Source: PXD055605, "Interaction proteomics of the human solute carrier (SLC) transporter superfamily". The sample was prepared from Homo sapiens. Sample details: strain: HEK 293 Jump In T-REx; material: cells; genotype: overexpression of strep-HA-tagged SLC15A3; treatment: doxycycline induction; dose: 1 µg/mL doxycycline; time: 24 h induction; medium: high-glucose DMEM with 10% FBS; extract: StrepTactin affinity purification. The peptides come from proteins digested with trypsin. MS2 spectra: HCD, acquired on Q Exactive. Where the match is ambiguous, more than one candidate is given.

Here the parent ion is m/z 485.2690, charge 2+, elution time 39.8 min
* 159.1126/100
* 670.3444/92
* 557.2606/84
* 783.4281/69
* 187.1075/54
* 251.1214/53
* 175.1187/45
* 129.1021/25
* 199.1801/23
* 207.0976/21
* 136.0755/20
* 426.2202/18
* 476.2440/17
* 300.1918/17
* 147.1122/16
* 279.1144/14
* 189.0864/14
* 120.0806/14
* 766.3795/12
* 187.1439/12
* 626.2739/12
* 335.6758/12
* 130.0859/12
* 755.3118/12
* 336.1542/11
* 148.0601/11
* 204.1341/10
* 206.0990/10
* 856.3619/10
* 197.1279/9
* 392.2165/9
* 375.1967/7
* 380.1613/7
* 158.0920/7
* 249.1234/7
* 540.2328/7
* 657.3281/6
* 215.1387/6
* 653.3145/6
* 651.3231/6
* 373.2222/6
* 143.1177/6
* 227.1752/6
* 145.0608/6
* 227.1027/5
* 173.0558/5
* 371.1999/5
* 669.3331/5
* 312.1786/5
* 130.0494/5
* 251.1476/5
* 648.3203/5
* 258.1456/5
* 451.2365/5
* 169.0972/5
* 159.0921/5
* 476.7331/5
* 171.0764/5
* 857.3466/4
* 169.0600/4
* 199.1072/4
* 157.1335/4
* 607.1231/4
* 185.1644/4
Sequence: SVIIMNHR (confident, 99%)
Elemental formula: C41H72N14O11S
Calculated monoisotopic mass: 968.5226 Da
Error: +0.9 ppm
Intensity explained: 55%
Bond coverage: 6 of 7
Protein match: Lysocardiolipin acyltransferase 1 (LCLAT1, Q6UWP7)
Position in protein: 117-124
Observed mass: 968.523 Da
Order taken from the database: S1-V2
Peak identities: 159.1126 [a2]; 670.3444 [y5]; 557.2606 [y4]; 783.4281 [y6]; 187.1075 [b2]; 175.1187 [y1]; 199.1801 [internal II-CO]; 426.2202 [y3]; 300.1918 [b3]; 335.6758 [y5++]; 392.2165 [y6++]; 158.0920 [y1-NH3]; 540.2328 [y4-NH3]; 653.3145 [y5-NH3]; 227.1752 [internal II]; 312.1786 [y2]; 169.0972 [b2-H2O]